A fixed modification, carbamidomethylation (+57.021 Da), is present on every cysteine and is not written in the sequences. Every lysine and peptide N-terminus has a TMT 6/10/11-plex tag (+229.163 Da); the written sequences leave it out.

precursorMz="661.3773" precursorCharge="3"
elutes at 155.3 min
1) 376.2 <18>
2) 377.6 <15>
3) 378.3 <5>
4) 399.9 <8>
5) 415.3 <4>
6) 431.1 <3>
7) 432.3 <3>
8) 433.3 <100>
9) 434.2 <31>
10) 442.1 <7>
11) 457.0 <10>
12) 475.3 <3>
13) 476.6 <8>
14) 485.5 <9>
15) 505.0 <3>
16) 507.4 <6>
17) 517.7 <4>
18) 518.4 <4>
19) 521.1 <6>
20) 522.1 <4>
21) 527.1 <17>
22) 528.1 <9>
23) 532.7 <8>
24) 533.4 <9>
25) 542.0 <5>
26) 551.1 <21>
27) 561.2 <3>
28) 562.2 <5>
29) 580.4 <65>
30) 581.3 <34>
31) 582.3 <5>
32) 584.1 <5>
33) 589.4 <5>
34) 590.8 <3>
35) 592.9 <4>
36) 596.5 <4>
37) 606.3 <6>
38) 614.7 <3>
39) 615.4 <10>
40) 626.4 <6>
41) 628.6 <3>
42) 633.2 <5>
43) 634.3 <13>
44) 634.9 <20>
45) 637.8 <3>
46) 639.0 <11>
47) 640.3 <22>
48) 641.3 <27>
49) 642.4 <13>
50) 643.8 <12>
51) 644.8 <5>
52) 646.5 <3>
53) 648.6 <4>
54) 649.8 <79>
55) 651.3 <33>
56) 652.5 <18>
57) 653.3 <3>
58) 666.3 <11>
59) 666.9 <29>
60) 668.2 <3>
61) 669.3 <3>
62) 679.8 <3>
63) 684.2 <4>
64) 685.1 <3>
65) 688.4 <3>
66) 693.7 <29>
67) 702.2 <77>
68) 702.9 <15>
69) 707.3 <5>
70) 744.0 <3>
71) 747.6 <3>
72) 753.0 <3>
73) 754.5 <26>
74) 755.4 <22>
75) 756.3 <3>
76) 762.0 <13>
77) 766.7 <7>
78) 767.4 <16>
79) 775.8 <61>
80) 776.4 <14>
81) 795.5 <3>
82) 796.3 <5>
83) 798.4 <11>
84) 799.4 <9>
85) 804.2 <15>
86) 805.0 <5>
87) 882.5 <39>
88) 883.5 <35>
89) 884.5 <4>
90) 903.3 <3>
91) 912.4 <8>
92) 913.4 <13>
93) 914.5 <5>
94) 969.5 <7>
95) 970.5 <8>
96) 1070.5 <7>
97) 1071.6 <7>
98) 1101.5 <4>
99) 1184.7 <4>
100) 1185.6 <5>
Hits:
1. ALNILQSTNM[+15.9949]AFGK (confidence 0.99)
Modified residues: oxidation on M10; Calculated mass: 1981.1072 Da; Explained intensity: 47%; Backbone bonds with an ion: 10 of 13; From protein: Replication factor C subunit 5 (RFC5, P40937); Observed mass: 1981.110 Da; Residues the ladder does not order: A1-I4
Assignments:
- 376.2: y1
- 415.3: y2-H2O
- 433.3: y2
- 434.2: y2 iso1
- 457.0: y6²⁺
- 485.5: b7²⁺
- 551.1: y8²⁺
- 580.4: y3
- 641.3: b4
- 642.4: b4 iso1
- 651.3: y4
- 652.5: y4 iso1
- 666.3: b10²⁺
- 702.2: b11²⁺
- 754.5: b5
- 775.8: b12²⁺
- 798.4: y5
- 804.2: b13²⁺
- 882.5: b6
- 912.4: y6
- 969.5: b7
- 1070.5: b8
- 1184.7: b9

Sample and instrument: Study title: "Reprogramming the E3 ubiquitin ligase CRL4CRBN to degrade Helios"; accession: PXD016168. The sample comes from Homo sapiens. The sample: run type: fraction series; strain: Jurkat; material: cells; health: T-cell acute lymphoblastic leukemia cell line; time: 4 hours; tmt channels: vehicle (DMSO) x3, ALV1 1 µM, ALV2 1 µM; fraction: 4. The digesting enzyme was trypsin. Instrument: Orbitrap Fusion Lumos, CID. Fragment tolerance: 0.5 m/z.